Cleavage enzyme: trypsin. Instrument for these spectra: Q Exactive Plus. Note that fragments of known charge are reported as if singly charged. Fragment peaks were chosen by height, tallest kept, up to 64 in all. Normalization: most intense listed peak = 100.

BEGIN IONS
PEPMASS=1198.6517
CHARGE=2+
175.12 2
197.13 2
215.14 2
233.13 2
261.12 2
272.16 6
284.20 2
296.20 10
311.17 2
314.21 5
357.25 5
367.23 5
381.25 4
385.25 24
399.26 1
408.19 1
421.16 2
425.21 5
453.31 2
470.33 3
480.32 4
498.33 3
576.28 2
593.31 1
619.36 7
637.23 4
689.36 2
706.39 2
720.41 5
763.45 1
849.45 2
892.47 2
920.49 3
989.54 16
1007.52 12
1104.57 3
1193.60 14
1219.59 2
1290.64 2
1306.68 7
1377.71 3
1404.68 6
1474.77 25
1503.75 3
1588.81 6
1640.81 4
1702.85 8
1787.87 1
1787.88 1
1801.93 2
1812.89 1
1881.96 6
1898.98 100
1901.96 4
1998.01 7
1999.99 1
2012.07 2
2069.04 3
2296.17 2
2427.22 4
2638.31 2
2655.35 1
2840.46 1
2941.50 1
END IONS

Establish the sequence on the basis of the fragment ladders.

The precursor's neutral mass is 2395.289 Da, given m/z 1198.6517 and charge 2+.

y ladder from the C-terminus, baseline water + proton = 19.018:
y1 175.12: +156.10 = R
y ion 619.36: +444.24 = a gap, left open
y ion 720.41: +101.05 = T
y ion 849.45: +129.04 = E
y ion 920.49: +71.04 = A
y ion 1007.52: +87.03 = S
y ion 1193.60: +186.08 = W
y ion 1306.68: +113.08 = L/I
y ion 1377.71: +71.03 = A
y ion 1474.77: +97.06 = P
y ion 1588.81: +114.04 = N
y ion 1702.85: +114.04 = N
y ion 1801.93: +99.08 = V
y ion 1898.98: +97.05 = P
y ion 2012.07: +113.09 = L/I
The whole peptide (MH+) lies 384.23 above the last y ion, matching a gap, left open

From the N-terminus, the b series, with one proton (1.007) as its origin:
b2 215.14: +214.13 = perhaps L/I + T (order unknown)
b3 314.21: +99.07 = V
b4 385.25: +71.04 = A
b5 498.33: +113.08 = L/I

Sequence with mass gaps: (214.13 Da)VALPVNNPALWSAET(444.24 Da)R. Each L may be isoleucine.

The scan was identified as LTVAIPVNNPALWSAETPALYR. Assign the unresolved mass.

214.13 = LT (calculated 214.132)
444.24 = PALY (calculated 444.237)
Peptide mass: 2395.290 Da (calculated).

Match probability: 0.99
Ions assigned: 1898.98 y17, 1474.77 y13, 385.25 b4, 1193.60 y10, 1007.52 y9, 296.20 b3-H2O, 1702.85 y15, 1306.68 y11, 619.36 y5, 1588.81 y14, 1881.96 y17-NH3, 272.16 internal TVA, 720.41 y6, 314.21 b3, 357.25 a4, 425.21 internal PVNN, 367.23 b4-H2O, 480.32 b5-H2O, 381.25 internal VAIP, 920.49 y8, 498.33 b5, 1377.71 y12, 470.33 a5, 849.45 y7, 1801.93 y16, 215.14 b2, 197.13 b2-H2O, 2012.07 y18, 311.17 internal PVN, 689.36 y12++, 175.12 y1, 284.20 internal VAI